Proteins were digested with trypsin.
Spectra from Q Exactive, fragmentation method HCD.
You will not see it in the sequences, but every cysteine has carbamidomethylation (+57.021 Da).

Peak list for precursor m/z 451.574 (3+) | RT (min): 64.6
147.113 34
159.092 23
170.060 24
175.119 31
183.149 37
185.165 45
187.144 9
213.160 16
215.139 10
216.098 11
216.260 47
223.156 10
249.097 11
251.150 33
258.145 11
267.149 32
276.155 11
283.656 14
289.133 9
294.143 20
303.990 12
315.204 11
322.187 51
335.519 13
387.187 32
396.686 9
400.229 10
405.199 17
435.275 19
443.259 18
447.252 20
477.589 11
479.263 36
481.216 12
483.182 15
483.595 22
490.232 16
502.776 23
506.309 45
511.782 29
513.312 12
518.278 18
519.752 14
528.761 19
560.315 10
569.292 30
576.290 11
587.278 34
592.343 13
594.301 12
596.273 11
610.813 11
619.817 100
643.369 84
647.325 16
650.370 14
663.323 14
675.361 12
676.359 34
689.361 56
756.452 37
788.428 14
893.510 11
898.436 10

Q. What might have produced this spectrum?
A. LHIDINELEEK
Assignment confidence: firm, 99%

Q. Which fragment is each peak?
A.
b6-NH3	689.361
b4	479.263
y1	147.113
b2	251.150
y3-H2O	387.187
y4	518.278
y3	405.199
y5	647.325
b5	592.343
y2-H2O	258.145
y2	276.155
a2	223.156
Probable second peptide in the scan: NQHTLSQPLTDEHLHALFR [z=5] - y1 175.119, y2 322.187, y3 435.275, b4 481.216, y4 506.309, b5 594.301, y5 643.369, y6 756.452, y7 893.510